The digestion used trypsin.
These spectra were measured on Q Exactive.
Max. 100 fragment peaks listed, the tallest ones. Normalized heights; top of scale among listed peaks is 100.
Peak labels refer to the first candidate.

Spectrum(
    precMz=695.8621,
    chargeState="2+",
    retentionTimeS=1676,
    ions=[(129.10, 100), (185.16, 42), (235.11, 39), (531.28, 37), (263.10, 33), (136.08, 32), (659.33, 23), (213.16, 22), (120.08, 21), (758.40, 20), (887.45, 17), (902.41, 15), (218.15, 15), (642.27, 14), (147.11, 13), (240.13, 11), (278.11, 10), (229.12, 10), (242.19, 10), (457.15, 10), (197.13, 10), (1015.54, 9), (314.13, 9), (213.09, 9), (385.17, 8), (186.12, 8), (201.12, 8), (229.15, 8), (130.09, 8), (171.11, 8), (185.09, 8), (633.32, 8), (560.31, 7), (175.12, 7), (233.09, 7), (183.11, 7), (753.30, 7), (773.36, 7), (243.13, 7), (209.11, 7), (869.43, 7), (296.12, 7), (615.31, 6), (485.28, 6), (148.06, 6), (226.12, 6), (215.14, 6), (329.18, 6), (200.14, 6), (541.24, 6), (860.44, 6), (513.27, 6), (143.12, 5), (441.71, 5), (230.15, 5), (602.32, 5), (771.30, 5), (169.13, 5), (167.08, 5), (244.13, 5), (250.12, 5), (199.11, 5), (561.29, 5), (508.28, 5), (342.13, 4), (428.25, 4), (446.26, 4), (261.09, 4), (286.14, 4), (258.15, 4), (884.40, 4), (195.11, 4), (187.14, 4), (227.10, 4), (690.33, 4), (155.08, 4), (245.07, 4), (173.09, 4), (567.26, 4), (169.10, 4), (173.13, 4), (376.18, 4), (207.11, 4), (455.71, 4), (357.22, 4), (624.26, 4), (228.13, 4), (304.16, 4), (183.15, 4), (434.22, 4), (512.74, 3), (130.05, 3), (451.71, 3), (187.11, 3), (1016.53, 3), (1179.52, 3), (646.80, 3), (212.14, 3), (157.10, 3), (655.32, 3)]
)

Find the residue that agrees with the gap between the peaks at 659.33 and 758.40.
It works out to 99.07, which fits valine (V) (residue mass 99.07).

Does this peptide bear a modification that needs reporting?
No, none.

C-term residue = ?
That is lysine (K).

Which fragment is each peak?
y1 = 147.11 | y2 = 218.15 | y4 = 434.22 | y5 = 531.28 | y6 = 602.32 | y7 = 659.33 | y8 = 758.40 | y9 = 887.45 | y10 = 1015.54 | y10++ = 508.28 | b2 = 263.10 | b5 = 633.32 | y1-H2O = 129.10 | y1-NH3 = 130.09 | y2-H2O = 200.14 | y2-NH3 = 201.12 | y3-H2O = 329.18 | y5-H2O = 513.27 | y9-H2O = 869.43 | b5-H2O = 615.31 | a2 = 235.11 | int GAP = 226.12 | int VGA = 228.13 | int EVG = 286.14 | int PSE-H2O = 296.12 | int PSE = 314.13 | int APSE = 385.17 | Imm-F = 120.08

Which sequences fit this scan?
1. DFLKEVGAPSEAK (confidence 99%)